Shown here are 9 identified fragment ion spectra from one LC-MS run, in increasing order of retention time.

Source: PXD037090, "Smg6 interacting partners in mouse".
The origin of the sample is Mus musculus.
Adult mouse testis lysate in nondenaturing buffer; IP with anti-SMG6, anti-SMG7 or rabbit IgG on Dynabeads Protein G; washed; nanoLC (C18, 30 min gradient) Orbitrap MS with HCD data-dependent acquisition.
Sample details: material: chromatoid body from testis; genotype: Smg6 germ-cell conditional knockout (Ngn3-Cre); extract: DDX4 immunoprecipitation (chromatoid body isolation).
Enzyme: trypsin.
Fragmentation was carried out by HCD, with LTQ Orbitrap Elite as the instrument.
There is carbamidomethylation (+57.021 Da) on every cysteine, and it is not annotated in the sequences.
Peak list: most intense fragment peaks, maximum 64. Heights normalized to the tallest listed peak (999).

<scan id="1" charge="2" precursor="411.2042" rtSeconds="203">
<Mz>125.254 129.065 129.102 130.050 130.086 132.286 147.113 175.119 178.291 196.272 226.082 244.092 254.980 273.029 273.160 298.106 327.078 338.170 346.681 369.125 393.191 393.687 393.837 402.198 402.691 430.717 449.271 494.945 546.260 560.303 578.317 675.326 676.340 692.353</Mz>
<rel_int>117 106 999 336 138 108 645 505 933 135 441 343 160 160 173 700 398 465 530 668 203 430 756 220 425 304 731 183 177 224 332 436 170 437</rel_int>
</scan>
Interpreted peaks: 129.102 y1-18, 130.050 b1, 130.086 y1-17, 147.113 y1, 226.082 b2-18, 244.092 b2, 338.170 y6-17^2, 346.681 y6^2, 402.198 parent-18^2, 402.691 parent-17^2, 449.271 y4, 560.303 y5-18, 578.317 y5, 675.326 y6-17, 692.353 y6
Peptide matches:
1. [+42.0106]-SNESSKK	0.98
Modified residues: acetylation on the N-terminus
Mass error: +1.4 ppm
Cleavages seen: 4 of 6
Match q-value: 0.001
Measured neutral mass: 820.394 Da

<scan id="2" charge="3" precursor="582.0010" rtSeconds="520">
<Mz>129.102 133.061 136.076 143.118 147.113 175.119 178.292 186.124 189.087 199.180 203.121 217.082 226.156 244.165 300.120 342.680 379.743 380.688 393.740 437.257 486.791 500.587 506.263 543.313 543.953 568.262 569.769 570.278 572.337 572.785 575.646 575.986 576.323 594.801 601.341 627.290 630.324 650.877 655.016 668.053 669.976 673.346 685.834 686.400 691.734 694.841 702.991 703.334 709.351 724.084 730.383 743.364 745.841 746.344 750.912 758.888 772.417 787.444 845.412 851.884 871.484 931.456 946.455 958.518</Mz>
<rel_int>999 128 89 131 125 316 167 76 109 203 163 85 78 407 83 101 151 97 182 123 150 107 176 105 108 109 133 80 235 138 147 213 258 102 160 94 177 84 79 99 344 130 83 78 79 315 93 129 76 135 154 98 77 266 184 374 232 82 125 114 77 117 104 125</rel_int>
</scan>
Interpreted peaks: 129.102 y1-18, 143.118 a2, 147.113 y1, 226.156 y2-18, 244.165 y2, 393.740 b7^2, 437.257 b8^2, 486.791 b9^2, 576.323 parent-17^3, 650.877 b12^2, 673.346 y6, 686.400 b13^2, 750.912 b14^2, 772.417 y7, 787.444 y14^2, 871.484 y8, 958.518 y9
Peptide matches:
1. GLKRPPHSVVTQAEPK	0.99
Modified residues: none
Mass error: +1.2 ppm
Cleavages seen: 9 of 15
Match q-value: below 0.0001
Measured neutral mass: 1742.981 Da

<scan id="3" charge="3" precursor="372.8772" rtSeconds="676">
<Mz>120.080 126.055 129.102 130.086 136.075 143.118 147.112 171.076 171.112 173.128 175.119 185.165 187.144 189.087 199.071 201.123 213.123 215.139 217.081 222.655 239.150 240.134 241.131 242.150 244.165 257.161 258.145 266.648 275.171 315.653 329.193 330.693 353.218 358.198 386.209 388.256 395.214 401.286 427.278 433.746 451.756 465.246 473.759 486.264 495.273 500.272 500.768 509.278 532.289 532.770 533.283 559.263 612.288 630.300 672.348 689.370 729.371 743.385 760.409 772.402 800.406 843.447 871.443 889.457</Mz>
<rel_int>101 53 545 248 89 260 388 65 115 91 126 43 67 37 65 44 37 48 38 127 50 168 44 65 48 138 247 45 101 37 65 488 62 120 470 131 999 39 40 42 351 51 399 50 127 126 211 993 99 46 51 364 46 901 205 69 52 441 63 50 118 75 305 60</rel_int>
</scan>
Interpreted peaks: 129.102 y1-18, 130.086 y1-17, 143.118 a2, 147.112 y1, 171.112 b2, 244.165 a3, 257.161 y2-18, 258.145 y2-17, 275.171 y2, 329.193 int ATR, 388.256 y3, 465.246 y7-17^2, 473.759 y7^2, 500.272 y8-18^2, 500.768 y8-17^2, 509.278 y8^2, 559.263 int TRWD, 689.370 y5, 729.371 b6
Peptide matches:
1. VATRWDIQK	0.99
Modified residues: none
Mass error: +0.9 ppm
Cleavages seen: 6 of 8
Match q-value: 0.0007
Measured neutral mass: 1115.610 Da

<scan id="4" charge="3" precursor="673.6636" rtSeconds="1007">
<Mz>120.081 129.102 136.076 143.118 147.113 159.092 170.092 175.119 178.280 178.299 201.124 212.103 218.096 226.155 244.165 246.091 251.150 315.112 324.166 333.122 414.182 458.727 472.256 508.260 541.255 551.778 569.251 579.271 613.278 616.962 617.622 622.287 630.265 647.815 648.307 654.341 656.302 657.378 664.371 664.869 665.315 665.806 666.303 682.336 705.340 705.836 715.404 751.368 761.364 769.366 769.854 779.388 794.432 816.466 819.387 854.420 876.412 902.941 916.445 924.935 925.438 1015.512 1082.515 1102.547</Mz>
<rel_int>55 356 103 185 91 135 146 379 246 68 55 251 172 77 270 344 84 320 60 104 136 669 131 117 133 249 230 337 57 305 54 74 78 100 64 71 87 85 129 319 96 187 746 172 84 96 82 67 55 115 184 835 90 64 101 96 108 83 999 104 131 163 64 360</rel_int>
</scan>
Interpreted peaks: 129.102 y1-18, 143.118 a2, 147.113 y1, 159.092 immonium W, 226.155 y2-18, 244.165 y2, 472.256 y4, 616.962 y16^3, 647.815 y11^2, 657.378 y6, 705.340 y12^2, 705.836 y12^2 13C, 769.854 y13^2, 794.432 y7, 819.387 y14^2, 876.412 y15^2, 924.935 y16^2, 925.438 b9
Peptide matches:
1. GIPNVEDAENWHGKPMPK	0.90
Modified residues: none
Mass error: +0.5 ppm
Cleavages seen: 12 of 17
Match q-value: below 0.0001
Measured neutral mass: 2017.969 Da

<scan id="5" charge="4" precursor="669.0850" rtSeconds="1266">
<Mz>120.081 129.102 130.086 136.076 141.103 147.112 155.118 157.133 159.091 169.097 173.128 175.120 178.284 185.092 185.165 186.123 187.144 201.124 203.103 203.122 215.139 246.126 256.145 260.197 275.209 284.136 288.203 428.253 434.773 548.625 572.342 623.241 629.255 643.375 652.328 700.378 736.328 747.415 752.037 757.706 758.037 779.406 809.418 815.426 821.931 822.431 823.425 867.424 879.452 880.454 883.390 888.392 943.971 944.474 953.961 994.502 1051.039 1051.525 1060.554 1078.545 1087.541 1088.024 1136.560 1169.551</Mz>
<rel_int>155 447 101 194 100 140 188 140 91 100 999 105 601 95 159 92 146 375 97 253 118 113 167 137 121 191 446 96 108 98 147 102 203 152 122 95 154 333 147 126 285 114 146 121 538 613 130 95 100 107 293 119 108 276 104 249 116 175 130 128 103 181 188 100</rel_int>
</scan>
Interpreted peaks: 120.081 immonium F, 129.102 y1-18, 130.086 y1-17, 147.112 y1, 159.091 immonium W, 173.128 a2, 201.124 b2, 275.209 y2, 572.342 y5, 629.255 int PWTED, 643.375 y6, 700.378 int PRLFAD, 757.706 y20^3, 758.037 y20^3 13C, 815.426 y8, 821.931 y15^2, 822.431 y15^2 13C, 879.452 y16^2, 943.971 y17^2, 994.502 y18^2, 1078.545 y19-18^2, 1087.541 y19^2
Peptide matches:
1. TVTTPWTEDPRLFADQGDAPAEKK	0.99
Modified residues: none
Mass error: +1.0 ppm
Cleavages seen: 12 of 23
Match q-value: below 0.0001
Measured neutral mass: 2672.311 Da

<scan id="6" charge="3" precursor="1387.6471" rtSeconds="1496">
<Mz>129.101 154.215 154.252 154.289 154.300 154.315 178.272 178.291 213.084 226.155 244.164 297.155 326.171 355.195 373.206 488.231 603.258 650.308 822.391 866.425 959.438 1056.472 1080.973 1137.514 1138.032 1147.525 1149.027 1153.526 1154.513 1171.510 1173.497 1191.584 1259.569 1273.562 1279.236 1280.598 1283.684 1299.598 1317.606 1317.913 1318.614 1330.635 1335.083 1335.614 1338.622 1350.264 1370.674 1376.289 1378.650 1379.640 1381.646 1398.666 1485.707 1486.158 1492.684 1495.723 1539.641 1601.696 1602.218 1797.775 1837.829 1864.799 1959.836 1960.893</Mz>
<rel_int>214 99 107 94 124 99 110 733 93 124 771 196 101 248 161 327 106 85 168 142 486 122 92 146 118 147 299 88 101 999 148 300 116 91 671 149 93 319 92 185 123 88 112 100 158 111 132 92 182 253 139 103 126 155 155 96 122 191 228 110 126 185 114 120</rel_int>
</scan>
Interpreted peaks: 129.101 y1-18, 213.084 int PD, 226.155 y2-18, 244.164 y2, 297.155 int PAQ, 326.171 b3, 355.195 y3-18, 373.206 y3, 488.231 y4, 603.258 y5, 650.308 y11^2, 822.391 y15^2, 959.438 y8, 1056.472 y9-18, 1080.973 b19^2, 1137.514 b20^2, 1149.027 y21^2, 1153.526 y10-18, 1154.513 y10-17, 1171.510 y10, 1191.584 b11, 1259.569 b22^2, 1299.598 y11, 1335.083 y24^2, 1381.646 parent-18^3, 1398.666 y12, 1492.684 b13, 1495.723 b27^2, 1864.799 b16
Peptide matches:
1. IPDPTAVRPEDWDENEPAQIEDSSAVKPDGWLDDEPK	0.90
Modified residues: none
Mass error: +1.4 ppm
Cleavages seen: 15 of 36
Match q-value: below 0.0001
Measured neutral mass: 4159.919 Da

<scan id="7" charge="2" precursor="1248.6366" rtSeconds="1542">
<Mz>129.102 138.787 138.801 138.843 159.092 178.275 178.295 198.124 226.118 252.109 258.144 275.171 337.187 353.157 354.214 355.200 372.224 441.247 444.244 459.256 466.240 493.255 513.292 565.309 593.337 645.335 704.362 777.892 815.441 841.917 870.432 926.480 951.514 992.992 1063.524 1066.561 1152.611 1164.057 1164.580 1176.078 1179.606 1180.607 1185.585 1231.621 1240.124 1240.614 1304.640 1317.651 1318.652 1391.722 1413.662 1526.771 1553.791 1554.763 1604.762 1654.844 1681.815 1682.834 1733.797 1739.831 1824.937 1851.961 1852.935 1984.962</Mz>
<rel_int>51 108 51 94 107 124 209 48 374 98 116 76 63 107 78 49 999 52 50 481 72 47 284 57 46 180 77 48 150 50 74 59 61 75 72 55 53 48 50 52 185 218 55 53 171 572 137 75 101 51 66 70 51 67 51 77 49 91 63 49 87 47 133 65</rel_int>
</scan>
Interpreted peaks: 129.102 y1-18, 159.092 immonium W, 198.124 int PQ-28, 226.118 int PQ, 258.144 y2-17, 275.171 y2, 354.214 y3-18, 355.200 y3-17, 372.224 y3, 441.247 y4-18, 459.256 y4, 513.292 b4, 645.335 y5, 815.441 y7, 926.480 b16^2, 951.514 b8, 1179.606 b10, 1180.607 b10 13C, 1240.124 parent-17^2, 1317.651 y11, 1318.652 y11 13C, 1681.815 b14
Peptide matches:
1. GIWRPPMINNPNYQGLWSPQK	0.90
Modified residues: none
Mass error: +2.2 ppm
Cleavages seen: 8 of 20
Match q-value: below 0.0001
Measured neutral mass: 2495.259 Da

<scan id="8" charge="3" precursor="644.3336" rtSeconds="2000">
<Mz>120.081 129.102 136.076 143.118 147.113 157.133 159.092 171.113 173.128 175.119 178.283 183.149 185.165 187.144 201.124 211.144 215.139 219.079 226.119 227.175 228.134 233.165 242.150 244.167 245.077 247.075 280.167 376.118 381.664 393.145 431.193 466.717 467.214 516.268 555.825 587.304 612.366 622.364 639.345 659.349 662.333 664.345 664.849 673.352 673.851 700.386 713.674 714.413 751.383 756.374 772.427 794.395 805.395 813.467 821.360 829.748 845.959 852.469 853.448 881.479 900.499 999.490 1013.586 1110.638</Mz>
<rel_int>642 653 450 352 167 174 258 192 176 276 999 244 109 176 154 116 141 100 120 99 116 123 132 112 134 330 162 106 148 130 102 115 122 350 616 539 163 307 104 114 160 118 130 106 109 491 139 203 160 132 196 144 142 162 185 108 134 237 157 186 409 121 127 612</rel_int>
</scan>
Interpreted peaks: 120.081 immonium F, 175.119 y1, 219.079 a2, 242.150 int IAG, 247.075 b2, 376.118 b3, 516.268 y4, 555.825 y10^2, 587.304 y5, 612.366 y11^2, 700.386 y6, 714.413 y13^2, 813.467 y7, 821.360 b7, 900.499 y8, 1013.586 y9, 1110.638 y10
Peptide matches:
1. MDEQGFLPISLIAGFHR	0.99
Modified residues: none
Mass error: +1.0 ppm
Cleavages seen: 12 of 16
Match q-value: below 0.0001
Measured neutral mass: 1929.979 Da

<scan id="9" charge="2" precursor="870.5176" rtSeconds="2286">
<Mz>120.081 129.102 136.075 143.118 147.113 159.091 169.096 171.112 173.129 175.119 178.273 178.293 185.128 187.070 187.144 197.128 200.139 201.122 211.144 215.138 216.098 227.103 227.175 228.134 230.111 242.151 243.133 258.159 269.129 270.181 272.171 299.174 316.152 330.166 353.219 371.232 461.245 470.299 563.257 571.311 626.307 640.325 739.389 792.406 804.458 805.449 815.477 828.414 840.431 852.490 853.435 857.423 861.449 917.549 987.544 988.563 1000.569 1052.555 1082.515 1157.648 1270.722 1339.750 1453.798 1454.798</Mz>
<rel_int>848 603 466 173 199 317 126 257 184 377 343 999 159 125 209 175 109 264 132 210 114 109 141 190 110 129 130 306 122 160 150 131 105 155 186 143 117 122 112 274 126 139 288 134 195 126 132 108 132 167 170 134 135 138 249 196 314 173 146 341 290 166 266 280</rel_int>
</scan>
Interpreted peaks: 173.129 a2, 175.119 y1, 201.122 b2, 353.219 b4-18, 371.232 b4, 470.299 b5, 987.544 y9, 1157.648 y11, 1270.722 y12, 1339.750 b14
Peptide matches:
1. SLLGVLGIEAALDSLIR	0.90
Modified residues: none
Mass error: +0.8 ppm
Cleavages seen: 7 of 16
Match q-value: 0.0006
Measured neutral mass: 1739.021 Da